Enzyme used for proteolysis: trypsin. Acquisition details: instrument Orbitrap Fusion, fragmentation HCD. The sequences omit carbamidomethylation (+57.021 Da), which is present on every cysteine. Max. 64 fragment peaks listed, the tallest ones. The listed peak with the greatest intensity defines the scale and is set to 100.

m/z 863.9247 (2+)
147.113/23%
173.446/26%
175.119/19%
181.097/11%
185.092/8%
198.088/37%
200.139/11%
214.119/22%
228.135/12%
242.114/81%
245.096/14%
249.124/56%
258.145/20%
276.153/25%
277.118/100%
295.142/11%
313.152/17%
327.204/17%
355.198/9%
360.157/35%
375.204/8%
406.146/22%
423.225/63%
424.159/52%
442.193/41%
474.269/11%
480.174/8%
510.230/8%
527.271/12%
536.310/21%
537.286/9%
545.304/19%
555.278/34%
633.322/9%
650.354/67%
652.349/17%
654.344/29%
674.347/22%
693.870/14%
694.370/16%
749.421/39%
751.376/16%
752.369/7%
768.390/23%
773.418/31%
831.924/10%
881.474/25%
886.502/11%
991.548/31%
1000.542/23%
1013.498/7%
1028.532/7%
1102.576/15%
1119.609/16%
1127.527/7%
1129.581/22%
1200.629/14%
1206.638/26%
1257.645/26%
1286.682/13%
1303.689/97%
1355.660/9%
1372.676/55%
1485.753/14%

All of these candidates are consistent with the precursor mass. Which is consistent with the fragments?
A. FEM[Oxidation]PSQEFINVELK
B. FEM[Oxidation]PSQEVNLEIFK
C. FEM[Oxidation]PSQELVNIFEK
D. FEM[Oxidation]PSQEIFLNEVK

C, FEM[Oxidation]PSQELVNIFEK. Matching b and y ions: 8 for A, 9 for B, 13 for C and 9 for D.

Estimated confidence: high, 99%
Peaks accounted for: y1 (147.113) | y2 (276.153) | y3 (423.225) | y4 (536.310) | y5 (650.354) | y6 (749.421) | y8 (991.548) | y9 (1119.609) | y10 (1206.638) | y11 (1303.689) | y11(2+) (652.349) | b2 (277.118) | b3 (424.159) | y2-18 (258.145) | y5-17 (633.322) | y9-17 (1102.576) | b3-64 (360.157) | b3-18 (406.146) | b9-64 (1013.498) | a2 (249.124) | precursor-64(2+) (831.924) | internal PS (185.092) | internal NI-28 (200.139) | internal VN (214.119) | internal NI (228.135) | internal M[Oxidation]P (245.096) | internal PSQ-18 (295.142) | internal PSQ (313.152) | internal LVN (327.204) | internal NIF (375.204) | internal PSQE (442.193) | internal VNIF (474.269) | internal PSQEL (555.278) | internal PSQELV (654.344)